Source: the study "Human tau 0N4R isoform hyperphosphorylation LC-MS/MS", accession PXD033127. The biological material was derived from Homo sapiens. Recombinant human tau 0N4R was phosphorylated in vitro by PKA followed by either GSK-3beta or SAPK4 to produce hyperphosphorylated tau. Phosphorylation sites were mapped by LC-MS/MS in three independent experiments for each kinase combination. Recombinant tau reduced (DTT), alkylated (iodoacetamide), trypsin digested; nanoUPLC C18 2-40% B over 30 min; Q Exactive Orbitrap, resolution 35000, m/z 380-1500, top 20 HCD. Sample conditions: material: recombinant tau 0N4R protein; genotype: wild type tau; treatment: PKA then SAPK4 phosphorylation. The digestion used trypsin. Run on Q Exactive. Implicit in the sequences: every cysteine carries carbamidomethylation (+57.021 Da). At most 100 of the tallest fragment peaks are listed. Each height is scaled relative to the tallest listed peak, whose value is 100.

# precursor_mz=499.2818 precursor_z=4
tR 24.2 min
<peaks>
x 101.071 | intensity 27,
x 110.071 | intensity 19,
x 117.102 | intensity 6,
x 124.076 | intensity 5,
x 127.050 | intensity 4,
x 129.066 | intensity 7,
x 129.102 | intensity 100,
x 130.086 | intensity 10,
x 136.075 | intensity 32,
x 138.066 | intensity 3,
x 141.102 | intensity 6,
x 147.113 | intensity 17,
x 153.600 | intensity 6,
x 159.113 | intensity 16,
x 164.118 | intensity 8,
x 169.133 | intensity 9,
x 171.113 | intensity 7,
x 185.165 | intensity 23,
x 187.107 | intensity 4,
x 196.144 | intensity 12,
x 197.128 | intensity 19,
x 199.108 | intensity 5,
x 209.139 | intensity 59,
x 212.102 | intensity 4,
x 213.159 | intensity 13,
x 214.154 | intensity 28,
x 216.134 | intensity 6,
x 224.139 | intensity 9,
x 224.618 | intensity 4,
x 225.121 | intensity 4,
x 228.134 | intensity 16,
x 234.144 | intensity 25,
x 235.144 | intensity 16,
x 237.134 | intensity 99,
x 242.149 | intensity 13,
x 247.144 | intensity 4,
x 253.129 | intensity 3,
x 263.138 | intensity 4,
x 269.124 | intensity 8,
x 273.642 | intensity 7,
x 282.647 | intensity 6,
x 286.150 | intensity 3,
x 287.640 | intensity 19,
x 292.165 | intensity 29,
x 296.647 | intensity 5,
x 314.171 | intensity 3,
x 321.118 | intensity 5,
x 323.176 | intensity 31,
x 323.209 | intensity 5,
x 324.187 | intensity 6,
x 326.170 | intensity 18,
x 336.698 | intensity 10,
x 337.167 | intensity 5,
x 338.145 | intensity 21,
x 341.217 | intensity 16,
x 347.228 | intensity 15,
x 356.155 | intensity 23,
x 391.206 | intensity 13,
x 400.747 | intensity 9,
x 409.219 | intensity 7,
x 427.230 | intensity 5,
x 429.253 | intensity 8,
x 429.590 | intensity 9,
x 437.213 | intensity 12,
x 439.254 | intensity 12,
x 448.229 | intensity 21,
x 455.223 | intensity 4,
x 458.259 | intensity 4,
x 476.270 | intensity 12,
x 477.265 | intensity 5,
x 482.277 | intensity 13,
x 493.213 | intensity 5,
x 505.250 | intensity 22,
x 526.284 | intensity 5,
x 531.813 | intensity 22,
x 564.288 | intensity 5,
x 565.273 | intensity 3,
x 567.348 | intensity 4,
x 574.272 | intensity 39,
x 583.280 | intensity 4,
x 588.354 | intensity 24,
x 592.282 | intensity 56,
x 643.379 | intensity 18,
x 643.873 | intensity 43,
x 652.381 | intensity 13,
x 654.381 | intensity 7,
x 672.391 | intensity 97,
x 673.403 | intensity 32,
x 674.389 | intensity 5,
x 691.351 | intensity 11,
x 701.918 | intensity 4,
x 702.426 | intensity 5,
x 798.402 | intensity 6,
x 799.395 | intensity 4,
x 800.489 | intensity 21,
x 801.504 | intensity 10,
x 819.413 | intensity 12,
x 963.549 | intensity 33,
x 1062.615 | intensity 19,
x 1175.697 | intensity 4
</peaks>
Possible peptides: unassigned